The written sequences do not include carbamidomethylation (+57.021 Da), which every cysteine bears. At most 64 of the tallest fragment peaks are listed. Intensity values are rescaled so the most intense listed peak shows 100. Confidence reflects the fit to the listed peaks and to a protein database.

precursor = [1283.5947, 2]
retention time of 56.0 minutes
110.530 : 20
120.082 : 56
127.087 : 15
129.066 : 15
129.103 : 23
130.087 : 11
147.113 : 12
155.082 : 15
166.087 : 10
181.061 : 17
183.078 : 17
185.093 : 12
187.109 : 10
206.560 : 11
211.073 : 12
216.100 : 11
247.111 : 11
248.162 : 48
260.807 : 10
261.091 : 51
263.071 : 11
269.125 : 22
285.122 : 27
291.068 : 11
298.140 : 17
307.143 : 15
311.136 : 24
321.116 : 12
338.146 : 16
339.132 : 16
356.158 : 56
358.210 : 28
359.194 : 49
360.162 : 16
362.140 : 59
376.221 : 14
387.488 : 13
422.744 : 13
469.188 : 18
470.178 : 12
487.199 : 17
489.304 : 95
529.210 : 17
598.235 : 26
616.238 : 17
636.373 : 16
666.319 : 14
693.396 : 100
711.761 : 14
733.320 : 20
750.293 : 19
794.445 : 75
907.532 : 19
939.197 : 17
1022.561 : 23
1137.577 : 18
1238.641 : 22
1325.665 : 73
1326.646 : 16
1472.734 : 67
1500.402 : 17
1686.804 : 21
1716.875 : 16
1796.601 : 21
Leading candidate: SSAGAMEVM(+15.99)DVFSTDDLTGFLQTK (99%)
Calculated monoisotopic mass: 2565.1615 Da | Mass error: +5.2 ppm | Protein match: rRNA methyltransferase 1, mitochondrial (MRM1, Q6IN84) | Position in protein: 191-214 | Measured neutral mass: 2565.175 Da | Order not shown by the fragments: S1-V8, M9-V11
Matched peaks:
110.530 : 20 ?
120.082 : 56 imm(F)
127.087 : 15 ?
129.066 : 15 internal-AG
129.103 : 23 y1-H2O
130.087 : 11 y1-NH3
147.113 : 12 y1
155.082 : 15 ?
166.087 : 10 ?
181.061 : 17 ?
183.078 : 17 ?
185.093 : 12 ?
187.109 : 10 ?
206.560 : 11 ?
211.073 : 12 ?
216.100 : 11 internal-SAG
247.111 : 11 internal-VM(+15.99)
248.162 : 48 y2
260.807 : 10 ?
261.091 : 51 internal-ME
263.071 : 11 internal-M(+15.99)D
269.125 : 22 ?
285.122 : 27 b4-H2O
291.068 : 11 ?
298.140 : 17 ?
307.143 : 15 ?
311.136 : 24 ?
321.116 : 12 ?
338.146 : 16 ?
339.132 : 16 ?
356.158 : 56 b5-H2O
358.210 : 28 y3-H2O
359.194 : 49 y3-NH3
360.162 : 16 internal-MEV
362.140 : 59 internal-VM(+15.99)D
376.221 : 14 y3
387.488 : 13 ?
422.744 : 13 ?
469.188 : 18 ?
470.178 : 12 ?
487.199 : 17 b6-H2O
489.304 : 95 y4
529.210 : 17 ?
598.235 : 26 ?
616.238 : 17 b7-H2O
636.373 : 16 y5
666.319 : 14 ?
693.396 : 100 y6
711.761 : 14 ?
733.320 : 20 b8
750.293 : 19 ?
794.445 : 75 y7
907.532 : 19 y8
939.197 : 17 ?
1022.561 : 23 y9
1137.577 : 18 y10
1238.641 : 22 y11
1325.665 : 73 y12
1326.646 : 16 ?
1472.734 : 67 y13
1500.402 : 17 ?
1686.804 : 21 ?
1716.875 : 16 ?
1796.601 : 21 ?

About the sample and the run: Source species: Homo sapiens. The protein sample was treated with trypsin for digestion. Fragmentation type: HCD.